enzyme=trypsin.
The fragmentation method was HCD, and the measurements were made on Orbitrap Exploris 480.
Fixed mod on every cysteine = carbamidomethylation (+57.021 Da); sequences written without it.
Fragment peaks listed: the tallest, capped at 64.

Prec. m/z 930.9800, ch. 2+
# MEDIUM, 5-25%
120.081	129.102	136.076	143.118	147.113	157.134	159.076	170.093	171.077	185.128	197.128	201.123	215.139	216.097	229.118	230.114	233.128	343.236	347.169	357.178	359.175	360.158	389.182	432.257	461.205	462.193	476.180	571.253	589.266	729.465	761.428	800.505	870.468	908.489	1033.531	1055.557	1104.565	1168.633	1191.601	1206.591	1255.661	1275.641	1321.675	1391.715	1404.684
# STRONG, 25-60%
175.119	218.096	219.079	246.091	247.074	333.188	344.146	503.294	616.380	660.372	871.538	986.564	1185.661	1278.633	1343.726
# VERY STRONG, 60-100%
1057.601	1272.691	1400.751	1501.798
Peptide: N[Deamidated]MITGASQADAAILAVSAR, probability 90%
Chemical formula: C77H133N23O28S; Precursor mass error: +2.3 ppm; Explained intensity: 62%; Bond coverage: 16 of 18; Observed mass: 1859.945 Da; Order taken from the database: N1-M2, S17-A18
Identified fragments: y1 (175.119), y3 (333.188), y4 (432.257), y5 (503.294), y6 (616.380), y7 (729.465), y8 (800.505), y9 (871.538), y10 (986.564), y11 (1057.601), y12 (1185.661), y13 (1272.691), y14 (1343.726), y15 (1400.751), y16 (1501.798), b2 (247.074), b3 (360.158), b4 (461.205), b6 (589.266), y12-17 (1168.633), y13-17 (1255.661), b6-18 (571.253), a2 (219.079), internal-AI-28 (157.134), internal-TG (159.076), internal-AI (185.128), internal-IT-18 (197.128), internal-IT (215.139), internal-SQ (216.097), internal-TGA (230.114)